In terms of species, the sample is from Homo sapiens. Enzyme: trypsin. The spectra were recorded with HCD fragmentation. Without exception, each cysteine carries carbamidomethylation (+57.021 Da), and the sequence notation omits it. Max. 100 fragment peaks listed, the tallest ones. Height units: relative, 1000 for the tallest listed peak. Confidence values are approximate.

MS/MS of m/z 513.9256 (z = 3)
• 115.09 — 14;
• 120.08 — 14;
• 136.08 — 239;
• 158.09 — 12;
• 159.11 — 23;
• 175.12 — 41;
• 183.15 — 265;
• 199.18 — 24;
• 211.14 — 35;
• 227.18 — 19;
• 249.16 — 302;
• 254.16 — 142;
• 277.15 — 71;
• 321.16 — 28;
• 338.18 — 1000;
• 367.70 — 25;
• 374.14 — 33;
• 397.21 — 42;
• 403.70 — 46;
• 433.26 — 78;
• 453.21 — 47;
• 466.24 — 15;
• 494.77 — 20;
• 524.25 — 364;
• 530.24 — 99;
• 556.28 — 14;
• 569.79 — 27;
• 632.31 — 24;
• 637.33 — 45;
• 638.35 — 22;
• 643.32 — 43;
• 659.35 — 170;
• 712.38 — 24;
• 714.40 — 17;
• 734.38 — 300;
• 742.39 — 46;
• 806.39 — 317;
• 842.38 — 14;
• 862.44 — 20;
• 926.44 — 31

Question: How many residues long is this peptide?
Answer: Length: 12 residues.

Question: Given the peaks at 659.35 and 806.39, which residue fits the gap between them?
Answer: The interval measures 147.04 and matches methionine (M) with oxidation, residue mass 147.04.

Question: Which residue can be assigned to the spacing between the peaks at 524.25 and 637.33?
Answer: The peaks are 113.08 apart, matching leucine or isoleucine (L/I) with residue mass 113.08.

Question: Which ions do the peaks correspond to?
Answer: y2 338.18 | y4 524.25 | b6 806.39 | a2 249.16 | y6 734.38 | int. PI-CO 183.15 | imm(Y) 136.08 | b5 659.35 | int. RP 254.16 | int. RPEM[+15.9949] 530.24 | b3 433.26 | b2 277.15 | y3 453.21 | b6-CH4SO 742.39 | b6 2+ 403.70 | y5 637.33 | int. PIAD 397.21 | y1 175.12 | int. PI 211.14 | int. PEM[+15.9949] 374.14 | y2-NH3 321.16 | y6 2+ 367.70 | y10 2+ 632.31 | y1-NH3 158.09

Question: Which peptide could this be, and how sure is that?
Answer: YIRPEM[+15.9949]PIADYR
How sure: confident, 99%

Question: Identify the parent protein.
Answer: Apoptosis-enhancing nuclease (AEN, Q8WTP8), residues 146 to 157.